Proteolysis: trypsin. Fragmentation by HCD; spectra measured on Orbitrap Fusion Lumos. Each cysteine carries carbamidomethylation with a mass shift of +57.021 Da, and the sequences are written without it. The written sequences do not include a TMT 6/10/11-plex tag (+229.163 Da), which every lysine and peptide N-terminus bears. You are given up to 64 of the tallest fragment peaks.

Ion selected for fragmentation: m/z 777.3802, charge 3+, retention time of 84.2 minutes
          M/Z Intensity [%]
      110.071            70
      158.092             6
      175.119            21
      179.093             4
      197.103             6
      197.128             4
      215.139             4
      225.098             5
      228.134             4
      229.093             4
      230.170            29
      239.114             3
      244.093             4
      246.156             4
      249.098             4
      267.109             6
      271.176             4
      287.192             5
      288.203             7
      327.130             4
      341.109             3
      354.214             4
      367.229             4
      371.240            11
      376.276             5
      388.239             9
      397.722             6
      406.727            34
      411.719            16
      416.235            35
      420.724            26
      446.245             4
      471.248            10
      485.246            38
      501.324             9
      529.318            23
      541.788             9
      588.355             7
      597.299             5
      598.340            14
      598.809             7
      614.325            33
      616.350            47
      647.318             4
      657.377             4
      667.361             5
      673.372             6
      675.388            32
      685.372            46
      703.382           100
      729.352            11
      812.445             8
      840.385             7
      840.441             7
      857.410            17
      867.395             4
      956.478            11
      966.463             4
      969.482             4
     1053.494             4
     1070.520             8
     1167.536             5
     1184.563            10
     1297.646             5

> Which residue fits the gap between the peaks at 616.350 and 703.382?
The step is 87.032; serine (S) has residue mass 87.032 and matches it.

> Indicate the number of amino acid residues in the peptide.
It contains 18 residues.

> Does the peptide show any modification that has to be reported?
Yes. Modification(s): oxidation on M16.

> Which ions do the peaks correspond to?
m/z 175.119: y1 +R
m/z 288.203: y2 +L
m/z 287.192: b1 +G
m/z 416.235: b2 +E
m/z 529.318: b3 +I
m/z 616.350: b4 +S
m/z 703.382: b5 +S
m/z 840.441: b6 +H
m/z 420.724: b6 2+
m/z 969.482: b7 +E
m/z 485.246: b7 2+
m/z 541.788: b8 2+ +L
m/z 598.809: b9 2+ +N
m/z 158.092: y1-NH3
m/z 271.176: y2-NH3
m/z 371.240: y3-CH4SO
m/z 614.325: y5-CH4SO
m/z 729.352: y6-CH4SO
m/z 857.410: y7-CH4SO
m/z 956.478: y8-CH4SO
m/z 1070.520: y9-CH4SO
m/z 1184.563: y10-CH4SO
m/z 1297.646: y11-CH4SO
m/z 598.340: b4-H2O
m/z 685.372: b5-H2O
m/z 411.719: b6-H2O 2+
m/z 647.318: b10-NH3 2+
m/z 388.239: a2
m/z 501.324: a3
m/z 588.355: a4
m/z 675.388: a5
m/z 812.445: a6
m/z 197.103: internal SH-CO
m/z 225.098: internal SH
m/z 228.134: internal LN
m/z 229.093: internal NN
m/z 239.114: internal HE-CO
m/z 244.093: internal QD
m/z 249.098: internal HE-H2O
m/z 267.109: internal HE
m/z 110.071: imm H
m/z 230.170: whole tag

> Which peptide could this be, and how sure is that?
GEISSHELNNVQDNEM[Oxidation]LR, 0.99

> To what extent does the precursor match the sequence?
Calc. m/z 777.3797, error +0.7 ppm.

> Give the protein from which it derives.
Sodium/hydrogen exchanger (SLC9A6, A0A0B8S007), residues 105 to 122.